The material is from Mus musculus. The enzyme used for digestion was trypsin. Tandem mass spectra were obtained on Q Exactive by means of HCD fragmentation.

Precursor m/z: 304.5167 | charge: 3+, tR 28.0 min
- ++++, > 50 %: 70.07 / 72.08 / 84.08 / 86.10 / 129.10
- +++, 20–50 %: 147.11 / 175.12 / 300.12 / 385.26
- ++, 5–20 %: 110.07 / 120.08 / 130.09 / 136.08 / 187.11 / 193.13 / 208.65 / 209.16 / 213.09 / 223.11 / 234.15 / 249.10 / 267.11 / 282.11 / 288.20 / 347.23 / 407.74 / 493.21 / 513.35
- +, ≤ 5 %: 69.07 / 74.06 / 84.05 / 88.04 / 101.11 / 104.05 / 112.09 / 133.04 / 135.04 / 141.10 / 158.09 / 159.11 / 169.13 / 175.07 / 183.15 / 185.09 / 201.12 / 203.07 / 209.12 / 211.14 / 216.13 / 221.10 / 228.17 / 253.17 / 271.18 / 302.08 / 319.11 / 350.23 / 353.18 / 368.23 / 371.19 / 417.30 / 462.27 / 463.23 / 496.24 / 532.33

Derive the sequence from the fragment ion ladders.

Precursor at m/z 304.5167 and 3+, hence neutral mass 910.528 Da.

Take water plus a proton (19.018) as the start and read the y series from the C-terminus:
y1 175.12: +156.10 = R
y2 288.20: +113.08 = L/I
y3 385.26: +97.06 = P
y4 513.35: +128.09 = K
MH+ - last y ion: 398.19 = a stretch that the mass alone does not identify

b series, reading in from the N-terminus, initial value a proton (1.007):
b2 213.09: +212.08 = possibly D + P
b3 300.12: +87.03 = S

Given the precursor mass, the b ion at 300.12 and the y ion at 513.35 break bonds that are 99.07 apart: V

Result: <gap 212.08>SVKPLR, incomplete where a mass is shown. Read L as L or I.

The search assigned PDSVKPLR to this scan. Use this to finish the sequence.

PD accounts for the 212.08 gap (calc. 212.080).
The peptide's calculated mass is 910.524 Da.

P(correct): 99%
Peaks accounted for:
mz,ion
70.07,imm(P)
72.08,imm(V)
84.08,imm(K-NH3)
86.10,imm(L/I)
88.04,imm(D)
101.11,imm(K)
112.09,imm(R-NH3)
158.09,y1-NH3
159.11,int(SV-CO)
175.07,int(DS-CO)
175.12,y1
183.15,int(PL-CO)
185.09,a2
187.11,int(SV)
193.13,y3++
203.07,int(DS)
211.14,int(PL)
213.09,b2
228.17,int(VK)
271.18,y2-NH3
282.11,b3-H2O
288.20,y2
300.12,b3
350.23,y6++
368.23,y3-NH3
385.26,y3
407.74,y7++
513.35,y4